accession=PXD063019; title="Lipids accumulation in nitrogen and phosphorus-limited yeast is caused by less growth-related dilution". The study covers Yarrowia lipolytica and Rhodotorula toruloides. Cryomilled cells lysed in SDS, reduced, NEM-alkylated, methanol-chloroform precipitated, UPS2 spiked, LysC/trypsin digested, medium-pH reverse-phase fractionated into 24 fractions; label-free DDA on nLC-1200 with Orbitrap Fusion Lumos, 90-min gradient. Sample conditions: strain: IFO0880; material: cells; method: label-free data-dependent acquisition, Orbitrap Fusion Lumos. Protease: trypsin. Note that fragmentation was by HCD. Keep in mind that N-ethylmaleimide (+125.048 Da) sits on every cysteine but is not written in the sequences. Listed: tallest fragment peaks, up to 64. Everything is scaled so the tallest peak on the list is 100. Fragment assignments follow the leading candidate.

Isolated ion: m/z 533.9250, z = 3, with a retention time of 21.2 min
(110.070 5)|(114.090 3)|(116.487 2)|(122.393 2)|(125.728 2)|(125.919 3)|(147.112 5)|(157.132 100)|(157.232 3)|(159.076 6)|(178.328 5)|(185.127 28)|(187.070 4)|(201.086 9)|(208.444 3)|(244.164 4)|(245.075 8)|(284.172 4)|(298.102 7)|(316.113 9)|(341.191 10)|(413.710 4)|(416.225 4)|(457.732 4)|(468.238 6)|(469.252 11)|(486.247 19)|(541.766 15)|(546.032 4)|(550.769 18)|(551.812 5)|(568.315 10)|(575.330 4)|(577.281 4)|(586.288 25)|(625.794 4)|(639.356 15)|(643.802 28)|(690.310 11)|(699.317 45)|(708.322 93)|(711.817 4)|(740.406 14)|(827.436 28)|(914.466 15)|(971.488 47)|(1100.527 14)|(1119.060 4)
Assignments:
- H immonium, 110.070
- y1, 147.112
- a2, 157.132
- int DA-CO, 159.076
- b2, 185.127
- int DA, 187.070
- int AE, 201.086
- int ED, 245.075
- y2, 284.172
- int EDA-H2O, 298.102
- int EDA, 316.113
- y3, 341.191
- y9++, 457.732
- y4, 469.252
- y10++, 486.247
- y11-H2O++, 541.766
- y11++, 550.769
- y5, 568.315
- y12-H2O++, 577.281
- y12++, 586.288
- y6, 639.356
- y13++, 643.802
- y14-H2O++, 699.317
- y14++, 708.322
- y7, 740.406
- y8, 827.436
- y9, 914.466
- y10, 971.488
- y11, 1100.527
Proposed sequence: AIEDAEGSSTAVQGHK [99%]
Intensity explained: 88% | Backbone bonds with an ion: 14 of 15 | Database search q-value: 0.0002 | Neutral mass: 1598.753 Da | Order not shown by the fragments: A1-I2